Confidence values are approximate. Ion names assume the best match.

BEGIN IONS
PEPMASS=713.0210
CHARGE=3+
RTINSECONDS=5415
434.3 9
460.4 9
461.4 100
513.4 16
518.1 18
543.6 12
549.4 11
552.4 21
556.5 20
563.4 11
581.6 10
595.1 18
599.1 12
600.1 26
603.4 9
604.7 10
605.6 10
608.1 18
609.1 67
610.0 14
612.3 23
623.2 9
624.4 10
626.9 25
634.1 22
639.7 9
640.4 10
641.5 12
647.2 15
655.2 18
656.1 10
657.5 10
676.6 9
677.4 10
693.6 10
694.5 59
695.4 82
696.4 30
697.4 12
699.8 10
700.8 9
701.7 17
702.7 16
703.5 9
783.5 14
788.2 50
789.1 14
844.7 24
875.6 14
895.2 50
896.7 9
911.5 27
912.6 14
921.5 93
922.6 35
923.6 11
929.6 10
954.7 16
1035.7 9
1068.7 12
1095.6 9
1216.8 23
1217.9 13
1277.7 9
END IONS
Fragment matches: 434.3 = y4; 461.4 = y8++; 518.1 = y9++; 552.4 = b9++; 563.4 = y5 or b5; 609.1 = b10++; 657.5 = b11++; 788.2 = y13++ or b13++; 844.7 = y14++; 895.2 = y15++; 921.5 = y8; 922.6 = y8 iso1; 1216.8 = b10; 1217.9 = b10 iso1
ID: YGQTIR(me)PIC(cam)LPC(cam)TEGTTR
Chance of being right: 0.85
PTMs: methylation on R6, carbamidomethylation on C9 and carbamidomethylation on C12; Chemical formula: C90H149N27O29S2; Calculated mass: 2136.0456 Da; Precursor error: -2.1 ppm; Share of listed intensity explained: 40%; Source protein: Complement factor B (CFB, P00751); Measured neutral mass: 2136.041 Da

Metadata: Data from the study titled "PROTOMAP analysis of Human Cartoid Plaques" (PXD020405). Taxon: Homo sapiens. The sample: material: carotid atherosclerotic plaque tissue; clinical group: carotid atherosclerosis; method: SDS-PAGE in-gel tryptic digest, label-free LC-MS/MS; fraction: gel band 9. Protein cleavage by trypsin. The method of fragmentation was CID. Fragment masses are of low resolution, good to about 0.5 m/z.